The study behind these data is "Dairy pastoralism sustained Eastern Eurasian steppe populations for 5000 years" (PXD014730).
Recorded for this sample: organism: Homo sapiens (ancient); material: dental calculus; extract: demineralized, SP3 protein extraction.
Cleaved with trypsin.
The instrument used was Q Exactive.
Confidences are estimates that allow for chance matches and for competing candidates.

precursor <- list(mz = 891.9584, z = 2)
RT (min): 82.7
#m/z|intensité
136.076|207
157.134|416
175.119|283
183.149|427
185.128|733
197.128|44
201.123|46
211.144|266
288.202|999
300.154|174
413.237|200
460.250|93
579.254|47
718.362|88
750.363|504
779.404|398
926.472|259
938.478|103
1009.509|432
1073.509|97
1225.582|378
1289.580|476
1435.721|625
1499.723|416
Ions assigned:
m/z 175.119: y(1) +R
m/z 288.202: y(2) +L
m/z 460.250: y(4) +GD
m/z 779.404: y(7) +GYV
m/z 926.472: y(8) +F
m/z 1073.509: y(9) +M[Oxidation]
m/z 1289.580: y(11) +SE
m/z 1499.723: y(13) +PL
m/z 750.363: y(13)++
m/z 185.128: b(2) +AL
m/z 1009.509: y(9)-CH4SO
m/z 1225.582: y(11)-CH4SO
m/z 1435.721: y(13)-CH4SO
m/z 718.362: y(13)-CH4SO++
m/z 157.134: a(2)
m/z 183.149: int(PL-CO)
m/z 197.128: int(VP)
m/z 201.123: int(LS)
m/z 211.144: int(PL)
m/z 136.076: immonium Y
Leading candidate: ALVPLSEM[Oxidation]FGYVGDLR [99%]
PTMs: oxidation on M8
Chemical formula: C81H127N19O24S
Theoretical neutral mass: 1781.9022 Da
Mass error: +0.0 ppm
Bonds covered: 9 of 15
Measured neutral mass: 1781.902 Da